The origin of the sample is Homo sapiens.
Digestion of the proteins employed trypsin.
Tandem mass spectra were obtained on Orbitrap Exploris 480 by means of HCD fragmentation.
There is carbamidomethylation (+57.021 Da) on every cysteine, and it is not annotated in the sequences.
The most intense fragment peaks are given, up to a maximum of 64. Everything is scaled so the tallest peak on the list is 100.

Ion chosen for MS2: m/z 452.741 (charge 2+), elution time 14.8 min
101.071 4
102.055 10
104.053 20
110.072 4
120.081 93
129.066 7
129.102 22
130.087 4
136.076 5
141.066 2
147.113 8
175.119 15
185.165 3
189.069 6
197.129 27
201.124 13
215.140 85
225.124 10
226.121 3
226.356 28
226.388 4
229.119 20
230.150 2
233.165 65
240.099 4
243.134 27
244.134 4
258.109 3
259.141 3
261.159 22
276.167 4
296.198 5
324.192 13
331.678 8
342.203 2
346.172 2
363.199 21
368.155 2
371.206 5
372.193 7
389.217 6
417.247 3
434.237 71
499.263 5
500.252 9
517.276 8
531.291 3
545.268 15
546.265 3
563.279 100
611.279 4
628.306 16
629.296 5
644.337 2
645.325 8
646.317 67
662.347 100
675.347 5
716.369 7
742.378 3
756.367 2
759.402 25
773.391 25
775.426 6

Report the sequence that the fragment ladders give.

The uncharged mass of the precursor at m/z 452.741 (2+) is 903.467 Da.

Beginning at water plus a proton (19.018), read the y ions from the C-terminus:
y1 175.119: +156.101 = R
y2 276.167: +101.048 = T
y3 363.199: +87.032 = S
y4 434.237: +71.038 = A
y5 563.279: +129.042 = E
y6 662.347: +99.068 = V
y7 775.426: +113.079 = L/I
What remains between the final y ion and the whole peptide (MH+)? 129.05 = E

b ions in order from the N-terminus, measured from a proton (1.007):
b2 243.134: +242.127 = maybe E + L/I, or K + N; order not shown
b3 342.203: +99.069 = V

The match is the peptide EIVEASTR. Its calculated mass is 903.466 Da. Telling L from I takes more than these masses.

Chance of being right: 99%
Fragment matches: 175.119 y1, 276.167 y2, 363.199 y3, 434.237 y4, 563.279 y5, 662.347 y6, 331.678 y6^2, 775.426 y7, 243.134 b2, 342.203 b3, 259.141 y2-17, 346.172 y3-17, 545.268 y5-18, 644.337 y6-18, 645.325 y6-17, 225.124 b2-18, 324.192 b3-18, 102.055 a1, 215.140 a2, 201.124 int VE-28, 229.119 int VE